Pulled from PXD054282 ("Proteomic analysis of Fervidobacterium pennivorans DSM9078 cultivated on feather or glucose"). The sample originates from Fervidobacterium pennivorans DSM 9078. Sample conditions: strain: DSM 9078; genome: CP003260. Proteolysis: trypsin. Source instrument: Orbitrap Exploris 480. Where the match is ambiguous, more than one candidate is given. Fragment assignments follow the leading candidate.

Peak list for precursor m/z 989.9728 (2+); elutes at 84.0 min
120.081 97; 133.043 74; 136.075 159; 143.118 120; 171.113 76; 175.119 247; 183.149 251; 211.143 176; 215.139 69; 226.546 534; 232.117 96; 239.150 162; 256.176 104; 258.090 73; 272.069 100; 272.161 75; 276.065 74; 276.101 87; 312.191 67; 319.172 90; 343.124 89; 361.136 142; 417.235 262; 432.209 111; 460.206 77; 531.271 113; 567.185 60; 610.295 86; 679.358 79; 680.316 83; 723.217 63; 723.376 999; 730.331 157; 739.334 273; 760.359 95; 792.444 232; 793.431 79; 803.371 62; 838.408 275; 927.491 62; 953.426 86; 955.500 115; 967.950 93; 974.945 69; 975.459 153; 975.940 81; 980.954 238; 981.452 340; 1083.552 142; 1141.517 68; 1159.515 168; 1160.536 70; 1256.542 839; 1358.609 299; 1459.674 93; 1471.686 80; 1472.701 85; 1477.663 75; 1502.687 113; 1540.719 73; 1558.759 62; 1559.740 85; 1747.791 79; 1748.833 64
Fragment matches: b2 = 256.176, b5 = 679.358, b6 = 792.444, b7 = 955.500, b8 = 1083.552, b10 = 1358.609, b11 = 1471.686, b12 = 1558.759, y2-H2O = 215.139, y3-H2O = 272.161, b2-NH3 = 239.150, b12-H2O = 1540.719, parent-H2O 2+ = 980.954, parent-NH3 2+ = 981.452, int(SMG-H2O) = 258.090, int(SMG) = 276.101, int(YQC[Carbamidomethyl]D) = 567.185, Imm-C(cam) = 133.043, Imm-Y = 136.075, b11 M+1 = 1472.701
Peptide: VRPYYIYQC[Carbamidomethyl]DLSMGLT - very high
Precursor error: -0.9 ppm | Explained intensity: 27% | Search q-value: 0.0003 | From protein: L-lysine 2,3-aminomutase (Ferpe_0541, H9UAY6) | Protein positions: 286-301 | Organism: Fervidobacterium pennivorans | Precursor neutral mass: 1977.931 Da | Order not fixed by the main ion series: V1-R2, P3-Y5, C9-D10, M13-T16